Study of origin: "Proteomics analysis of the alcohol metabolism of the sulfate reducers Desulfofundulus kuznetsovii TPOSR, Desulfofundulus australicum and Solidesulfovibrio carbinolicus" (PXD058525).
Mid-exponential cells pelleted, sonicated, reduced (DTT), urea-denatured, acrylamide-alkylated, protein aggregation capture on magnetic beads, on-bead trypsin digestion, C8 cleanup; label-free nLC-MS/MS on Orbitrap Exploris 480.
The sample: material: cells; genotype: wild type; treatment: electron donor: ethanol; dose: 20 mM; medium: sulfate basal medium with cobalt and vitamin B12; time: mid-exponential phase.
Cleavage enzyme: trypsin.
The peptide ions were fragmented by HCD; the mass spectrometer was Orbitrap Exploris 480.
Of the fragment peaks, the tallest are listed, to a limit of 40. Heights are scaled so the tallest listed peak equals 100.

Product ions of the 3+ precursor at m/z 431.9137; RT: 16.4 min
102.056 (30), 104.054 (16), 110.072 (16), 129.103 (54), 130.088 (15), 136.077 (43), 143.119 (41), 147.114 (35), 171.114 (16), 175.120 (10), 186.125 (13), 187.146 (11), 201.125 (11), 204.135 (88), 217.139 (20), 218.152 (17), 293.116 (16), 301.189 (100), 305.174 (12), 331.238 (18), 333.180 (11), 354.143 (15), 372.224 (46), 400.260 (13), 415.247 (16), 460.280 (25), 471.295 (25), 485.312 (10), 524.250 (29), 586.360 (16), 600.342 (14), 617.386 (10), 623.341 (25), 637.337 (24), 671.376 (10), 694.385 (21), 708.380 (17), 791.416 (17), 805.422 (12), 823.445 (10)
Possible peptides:
  AVTHDLATLAPGK [very strong]
Molecular formula: C57H96N16O18 | Theoretical neutral mass: 1292.7089 Da | Precursor error: +8.0 ppm | Share of listed intensity explained: 58% | From protein: aminomethyltransferase (gcvT, A0A4P6HPX5) | Residues: 71-83 | Observed mass: 1292.719 Da | Order not fixed by the main ion series: A1-V2, T3-D5
Fragment matches:
102.056 30 unassigned
104.054 16 unassigned
110.072 16 imm. H
129.103 54 y(1)-H2O
130.088 15 y(1)-NH3
136.077 43 unassigned
143.119 41 a(2)
147.114 35 y(1)
171.114 16 b(2)
175.120 10 unassigned
186.125 13 y(2)-H2O
187.146 11 unassigned
201.125 11 int VT
204.135 88 y(2)
217.139 20 unassigned
218.152 17 unassigned
293.116 16 unassigned
301.189 100 y(3)
305.174 12 unassigned
331.238 18 unassigned
333.180 11 unassigned
354.143 15 int THD
372.224 46 y(4)
400.260 13 unassigned
415.247 16 unassigned
460.280 25 unassigned
471.295 25 unassigned
485.312 10 y(5)
524.250 29 b(5)
586.360 16 y(6)
600.342 14 unassigned
617.386 10 unassigned
623.341 25 unassigned
637.337 24 b(6)
671.376 10 unassigned
694.385 21 unassigned
708.380 17 unassigned
791.416 17 b(8)-H2O
805.422 12 unassigned
823.445 10 unassigned